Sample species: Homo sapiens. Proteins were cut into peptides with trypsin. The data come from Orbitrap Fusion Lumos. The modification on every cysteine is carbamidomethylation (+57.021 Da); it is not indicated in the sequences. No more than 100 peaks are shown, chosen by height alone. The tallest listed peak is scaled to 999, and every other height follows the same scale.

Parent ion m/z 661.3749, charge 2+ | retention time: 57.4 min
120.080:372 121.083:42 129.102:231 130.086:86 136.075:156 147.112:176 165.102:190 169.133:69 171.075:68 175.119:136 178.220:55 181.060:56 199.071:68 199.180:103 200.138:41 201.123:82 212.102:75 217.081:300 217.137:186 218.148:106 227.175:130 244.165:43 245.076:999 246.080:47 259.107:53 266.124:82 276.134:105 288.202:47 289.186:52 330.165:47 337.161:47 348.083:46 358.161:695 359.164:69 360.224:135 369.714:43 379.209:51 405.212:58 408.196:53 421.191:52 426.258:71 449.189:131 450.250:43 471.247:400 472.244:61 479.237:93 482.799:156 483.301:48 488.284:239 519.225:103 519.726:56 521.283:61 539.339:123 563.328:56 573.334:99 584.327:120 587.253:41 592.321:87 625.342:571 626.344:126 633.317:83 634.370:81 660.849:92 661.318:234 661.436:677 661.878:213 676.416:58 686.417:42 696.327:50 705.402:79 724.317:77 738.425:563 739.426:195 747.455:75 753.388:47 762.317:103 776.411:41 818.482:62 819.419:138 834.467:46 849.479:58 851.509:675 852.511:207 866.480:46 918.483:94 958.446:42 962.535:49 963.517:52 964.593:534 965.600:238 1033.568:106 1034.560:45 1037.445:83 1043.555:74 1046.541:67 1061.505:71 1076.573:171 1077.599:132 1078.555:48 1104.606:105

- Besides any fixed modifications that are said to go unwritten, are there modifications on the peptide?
  No reportable modification.

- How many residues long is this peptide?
  The peptide has 12 residues.

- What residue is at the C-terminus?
  K (lysine).

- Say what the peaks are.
  147.11	y1
218.15	y2
289.19	y3
360.22	y4
488.28	y5
625.34	y6
738.43	y7
369.71	y7++
851.51	y8
426.26	y8++
964.59	y9
482.80	y9++
539.34	y10++
245.08	b2
358.16	b3
471.25	b4
584.33	b5
834.47	b7
962.54	b8
1033.57	b9
1104.61	b10
129.10	y1-H2O
130.09	y1-NH3
200.14	y2-H2O
201.12	y2-NH3
217.08	a2
330.17	a3
199.18	int IL-CO
227.18	int IL
266.12	int HQ
337.16	int HQA
379.21	int LHQ
408.20	int HQAA
246.08	b2 M+1
359.16	b3 M+1
483.30	y9++ M+1
626.34	y6 M+1
739.43	y7 M+1
852.51	y8 M+1
965.60	y9 M+1

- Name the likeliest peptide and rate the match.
  #1 DEILLLHQAAAK	99%